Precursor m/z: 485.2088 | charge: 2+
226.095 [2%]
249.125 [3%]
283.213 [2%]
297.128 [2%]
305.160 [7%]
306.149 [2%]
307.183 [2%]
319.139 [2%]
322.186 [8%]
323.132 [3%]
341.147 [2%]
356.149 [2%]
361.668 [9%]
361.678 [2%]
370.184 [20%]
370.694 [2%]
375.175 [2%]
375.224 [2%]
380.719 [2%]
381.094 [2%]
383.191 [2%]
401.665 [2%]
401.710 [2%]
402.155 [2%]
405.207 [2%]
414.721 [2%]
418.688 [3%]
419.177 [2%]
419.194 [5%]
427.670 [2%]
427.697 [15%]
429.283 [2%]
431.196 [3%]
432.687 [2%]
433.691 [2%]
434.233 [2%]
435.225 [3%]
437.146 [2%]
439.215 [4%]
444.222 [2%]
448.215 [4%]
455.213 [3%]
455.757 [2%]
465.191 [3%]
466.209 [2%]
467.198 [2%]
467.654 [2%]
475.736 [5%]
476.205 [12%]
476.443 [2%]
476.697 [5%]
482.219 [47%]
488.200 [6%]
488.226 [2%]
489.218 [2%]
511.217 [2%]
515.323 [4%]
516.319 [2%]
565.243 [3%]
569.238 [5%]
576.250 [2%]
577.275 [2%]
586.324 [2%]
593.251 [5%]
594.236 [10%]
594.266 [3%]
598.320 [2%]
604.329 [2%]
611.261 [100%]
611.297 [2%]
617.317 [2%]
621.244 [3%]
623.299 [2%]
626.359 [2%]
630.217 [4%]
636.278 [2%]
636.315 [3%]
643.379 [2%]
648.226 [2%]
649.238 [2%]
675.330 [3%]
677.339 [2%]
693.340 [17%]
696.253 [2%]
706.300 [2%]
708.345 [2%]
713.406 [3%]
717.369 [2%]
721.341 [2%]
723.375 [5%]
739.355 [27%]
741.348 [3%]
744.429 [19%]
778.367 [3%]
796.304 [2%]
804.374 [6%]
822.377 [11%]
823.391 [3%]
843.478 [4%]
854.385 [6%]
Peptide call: DDKEC[Carbamidomethyl]FR
Estimated confidence: 99%
Mods: carbamidomethylation on C5
Molecular formula: C39H60N12O15S
Theoretical neutral mass: 968.4022 Da
Mass error: +0.9 ppm
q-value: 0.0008
Precursor neutral mass: 968.403 Da
Residues whose order the peaks leave open: F6-R7
Peak assignments: 611.261 is y_4; 482.219 is y_3; 739.355 is y_5; 370.184 is y_5²⁺; 427.697 is y_6²⁺; 476.205 is prec-H2O²⁺; 594.236 is y_4-NH3; 361.668 is y_5-NH3²⁺; 322.186 is y_2; 305.160 is y_2-NH3; 488.200 is b_4; 854.385 is y_6; 476.697 is prec-NH3²⁺; 593.251 is y_4-H2O; 630.217 is b_5-H2O; 418.688 is y_6-H2O²⁺; 465.191 is y_3-NH3; 565.243 is int(KEC[Carbamidomethyl]F); 297.128 is y_4-H2O²⁺; 437.146 is int(EC[Carbamidomethyl]F); 648.226 is b_5; 721.341 is y_5-H2O; 341.147 is b_3-H2O; 419.177 is y_6-NH3²⁺

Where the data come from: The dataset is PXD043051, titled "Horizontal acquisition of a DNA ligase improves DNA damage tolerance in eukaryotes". Sample: Adineta vaga. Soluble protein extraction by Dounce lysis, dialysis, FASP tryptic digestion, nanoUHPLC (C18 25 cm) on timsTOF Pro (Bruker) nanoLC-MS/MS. Sample details: material: whole animal soluble protein extract. The peptides come from proteins digested with trypsin. MS/MS acquired on timsTOF Pro.